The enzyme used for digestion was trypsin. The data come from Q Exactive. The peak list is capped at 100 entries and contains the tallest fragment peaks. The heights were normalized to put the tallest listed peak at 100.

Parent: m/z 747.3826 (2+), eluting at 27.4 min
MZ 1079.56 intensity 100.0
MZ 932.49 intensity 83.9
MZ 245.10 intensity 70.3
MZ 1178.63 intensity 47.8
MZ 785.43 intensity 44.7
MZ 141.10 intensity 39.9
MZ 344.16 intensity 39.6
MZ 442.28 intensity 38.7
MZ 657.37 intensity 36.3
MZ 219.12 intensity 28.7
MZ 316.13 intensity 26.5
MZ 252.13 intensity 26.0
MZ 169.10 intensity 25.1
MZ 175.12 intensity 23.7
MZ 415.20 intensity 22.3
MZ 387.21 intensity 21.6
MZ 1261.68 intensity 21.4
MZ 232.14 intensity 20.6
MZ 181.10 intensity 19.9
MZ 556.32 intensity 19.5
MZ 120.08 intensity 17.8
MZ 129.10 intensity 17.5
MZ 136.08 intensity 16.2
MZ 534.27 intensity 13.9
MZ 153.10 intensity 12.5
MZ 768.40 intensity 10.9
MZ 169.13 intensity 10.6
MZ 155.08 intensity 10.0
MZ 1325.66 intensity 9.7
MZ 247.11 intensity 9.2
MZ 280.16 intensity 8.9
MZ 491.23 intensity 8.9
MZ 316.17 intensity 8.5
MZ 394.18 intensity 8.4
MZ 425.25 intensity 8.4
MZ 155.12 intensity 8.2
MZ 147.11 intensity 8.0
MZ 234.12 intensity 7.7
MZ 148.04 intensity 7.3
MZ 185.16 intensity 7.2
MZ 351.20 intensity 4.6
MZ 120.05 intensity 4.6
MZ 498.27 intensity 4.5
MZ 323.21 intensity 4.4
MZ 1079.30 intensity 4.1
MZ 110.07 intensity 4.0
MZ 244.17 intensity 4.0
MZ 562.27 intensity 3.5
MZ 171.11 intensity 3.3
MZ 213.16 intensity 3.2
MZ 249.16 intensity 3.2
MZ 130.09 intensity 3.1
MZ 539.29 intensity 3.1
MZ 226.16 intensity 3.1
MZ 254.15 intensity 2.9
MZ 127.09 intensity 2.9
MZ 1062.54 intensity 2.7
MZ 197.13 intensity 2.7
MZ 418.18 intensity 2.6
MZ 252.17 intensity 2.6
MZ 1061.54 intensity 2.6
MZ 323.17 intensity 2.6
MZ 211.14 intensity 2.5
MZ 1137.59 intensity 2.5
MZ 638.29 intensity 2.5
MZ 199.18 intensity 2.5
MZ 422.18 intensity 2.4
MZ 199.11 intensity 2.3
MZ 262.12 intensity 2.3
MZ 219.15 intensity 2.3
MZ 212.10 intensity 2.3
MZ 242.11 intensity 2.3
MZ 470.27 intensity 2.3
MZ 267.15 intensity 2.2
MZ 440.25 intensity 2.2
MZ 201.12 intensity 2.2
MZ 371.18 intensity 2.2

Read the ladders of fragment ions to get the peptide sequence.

Precursor (2+) at m/z 747.3826: neutral mass 1492.751 Da.

y-ion ladder, read starting at the C-terminus, from H2O plus a proton (19.018):
y1 175.12: +156.10 = R
y2 232.14: +57.02 = G
y4 442.28: +210.14 = tentatively L/I + P, order unknown
y5 556.32: +114.04 = N
y6 657.37: +101.05 = T
y7 785.43: +128.06 = Q
y8 932.49: +147.06 = F
y9 1079.56: +147.07 = F
y10 1178.63: +99.07 = V
y11 1325.66: +147.03 = M(+15.99)
From the final y ion to the full peptide (MH+): 168.10 = tentatively A + P, order unknown

From the N-terminus, the b series, with one proton (1.007) as its origin:
b2 169.10: +168.09 = tentatively A + P, order unknown
b3 316.13: +147.03 = M(+15.99)
b4 415.20: +99.07 = V
b5 562.27: +147.07 = F

From these steps alone: {168.09}M(+15.99)VFFQTN{210.14}GR.

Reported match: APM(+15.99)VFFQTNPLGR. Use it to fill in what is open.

Gap 168.09 -> AP (168.090)
Gap 210.14 -> PL (210.137)
Whole peptide: calculated 1492.750 Da, measured 1492.751.

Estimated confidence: confident, 99%
Fragment assignments: 120.08 imm F, 141.10 a2, 169.10 b2, 171.11 int(LG), 175.12 y1, 211.14 int(PL), 219.12 int(M(+15.99)V-CO), 232.14 y2, 245.10 int(PM(+15.99)), 247.11 int(M(+15.99)V), 252.13 b3-CH4SO, 316.13 b3, 344.16 int(PM(+15.99)V), 351.20 b4-CH4SO, 387.21 a4, 394.18 int(M(+15.99)VF), 415.20 b4, 425.25 y4-NH3, 442.28 y4, 491.23 int(PM(+15.99)VF), 498.27 b5-CH4SO, 534.27 a5, 539.29 y5-NH3, 556.32 y5, 562.27 b5, 657.37 y6, 768.40 y7-NH3, 785.43 y7, 932.49 y8, 1062.54 y9-NH3, 1079.56 y9, 1178.63 y10, 1261.68 y11-CH4SO, 1325.66 y11